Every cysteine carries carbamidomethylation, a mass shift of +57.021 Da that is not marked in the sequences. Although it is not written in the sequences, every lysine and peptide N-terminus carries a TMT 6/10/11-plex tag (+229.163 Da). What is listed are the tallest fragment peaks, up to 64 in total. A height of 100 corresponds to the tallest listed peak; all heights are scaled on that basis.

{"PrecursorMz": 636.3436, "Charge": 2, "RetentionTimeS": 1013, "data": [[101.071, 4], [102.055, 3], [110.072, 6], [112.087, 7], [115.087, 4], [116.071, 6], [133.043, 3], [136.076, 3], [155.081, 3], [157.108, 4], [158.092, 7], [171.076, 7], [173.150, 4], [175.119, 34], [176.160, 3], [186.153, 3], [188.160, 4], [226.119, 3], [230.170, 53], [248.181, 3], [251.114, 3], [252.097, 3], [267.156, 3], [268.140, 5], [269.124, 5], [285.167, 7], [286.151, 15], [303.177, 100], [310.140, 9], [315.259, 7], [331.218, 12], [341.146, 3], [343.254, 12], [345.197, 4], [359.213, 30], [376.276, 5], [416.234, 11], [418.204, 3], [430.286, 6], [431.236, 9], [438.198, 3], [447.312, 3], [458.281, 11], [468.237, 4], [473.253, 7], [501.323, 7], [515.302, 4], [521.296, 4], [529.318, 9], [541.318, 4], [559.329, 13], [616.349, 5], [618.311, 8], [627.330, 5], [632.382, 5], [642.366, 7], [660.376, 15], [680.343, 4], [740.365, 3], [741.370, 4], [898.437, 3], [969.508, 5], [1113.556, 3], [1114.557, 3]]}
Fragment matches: 175.119 is y(1); 303.177 is y(2); 418.204 is y(3); 359.213 is b(1); 458.281 is b(2); 559.329 is b(3); 660.376 is b(4); 969.508 is b(7); 157.108 is y(1)-H2O; 158.092 is y(1)-NH3; 285.167 is y(2)-H2O; 286.151 is y(2)-NH3; 541.318 is b(3)-H2O; 642.366 is b(4)-H2O; 331.218 is a(1); 430.286 is a(2); 632.382 is a(4); 310.140 is PPN[Deamidated] internal; 341.146 is PN[Deamidated]Q internal; 438.198 is PPN[Deamidated]Q internal; 101.071 is imm(Q); 102.055 is imm(E); 112.087 is imm(R-NH3); 230.170 is whole tag
Peptide call: EVTTPPN[Deamidated]QR
Confidence: 99%
Explained intensity: 65%
Backbone bonds with an ion: 7 of 8
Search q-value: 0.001
From protein: Collagen alpha-1(XII) chain (COL12A1, Q99715)
Organism: Homo sapiens

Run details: In terms of species, the sample is from Homo sapiens. Enzyme used for proteolysis: trypsin. Run on Q Exactive, fragmented with HCD.